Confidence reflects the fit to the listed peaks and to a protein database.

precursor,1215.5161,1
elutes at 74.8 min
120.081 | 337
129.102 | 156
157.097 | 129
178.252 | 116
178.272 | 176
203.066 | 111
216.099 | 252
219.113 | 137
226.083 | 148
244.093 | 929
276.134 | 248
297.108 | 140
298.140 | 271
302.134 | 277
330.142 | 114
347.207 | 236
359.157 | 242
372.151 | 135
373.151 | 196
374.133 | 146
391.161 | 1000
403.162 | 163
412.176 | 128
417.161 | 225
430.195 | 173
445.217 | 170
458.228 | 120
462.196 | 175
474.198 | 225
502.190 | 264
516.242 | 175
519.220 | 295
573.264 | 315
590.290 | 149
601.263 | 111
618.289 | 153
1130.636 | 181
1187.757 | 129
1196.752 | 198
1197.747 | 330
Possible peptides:
1. NEFAGVSDVDY | 99%
Molecular formula: C53H74N12O21 | Theoretical neutral mass: 1214.5091 Da | Precursor error: -0.3 ppm | Bond coverage: 6 of 10 | Residues the ladder does not order: N1-E2, S7-V9, D10-Y11
Peak identities:
b3 391.161
b2 244.093
Imm-F 120.081
b5 519.220
int(VSD) 302.134
b5-NH3 502.190
a2 216.099
int(FAG) 276.134
int(GVSD) 359.157
int(SDVD) 417.161
b4 462.196
b6 618.289
a6 590.290
y2 297.108
b6-NH3 601.263

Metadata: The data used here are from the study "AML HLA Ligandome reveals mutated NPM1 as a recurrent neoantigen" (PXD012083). Sample organism: Homo sapiens. Sample details: clinical group: acute myeloid leukemia; extract: HLA-bound peptides (immunoprecipitation). Keep in mind that nobody digested this sample with a protease before measuring it. The fragments were produced by HCD.